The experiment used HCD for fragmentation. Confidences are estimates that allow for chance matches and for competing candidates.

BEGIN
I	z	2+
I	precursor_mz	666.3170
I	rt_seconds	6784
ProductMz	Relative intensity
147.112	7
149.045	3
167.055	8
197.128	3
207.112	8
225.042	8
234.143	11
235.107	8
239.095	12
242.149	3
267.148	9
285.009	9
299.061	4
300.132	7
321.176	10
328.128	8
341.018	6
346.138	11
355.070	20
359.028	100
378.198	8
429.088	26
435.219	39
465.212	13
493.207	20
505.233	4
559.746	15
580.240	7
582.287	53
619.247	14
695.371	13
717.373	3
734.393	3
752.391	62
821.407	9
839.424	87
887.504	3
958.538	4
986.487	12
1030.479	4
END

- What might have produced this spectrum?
  (pyro)-QSFFSGLFGGSSK 99%

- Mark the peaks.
  y1 (147.112), internal SF-CO (207.112), y2 (234.143), internal SF (235.107), y3 (321.176), b3-H2O (328.128), b3 (346.138), y4 (378.198), y5 (435.219), a4 (465.212), b4 (493.207), b5 (580.240), y6 (582.287), b6-H2O (619.247), y7 (695.371), y8 (752.391), y9-H2O (821.407), y9 (839.424), y10 (986.487)

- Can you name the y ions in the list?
  y1, y2, y3, y4, y5, y6, y7, y8, y9 and y10.

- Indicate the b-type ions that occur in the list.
  b3, b4 and b5.

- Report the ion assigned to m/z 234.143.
  The ion at m/z 234.143 is y2, corresponding to the last 2 residues (SK), charge 1+.

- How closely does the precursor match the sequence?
  The m/z should be 666.3170 in theory, so the error is +0.1 ppm.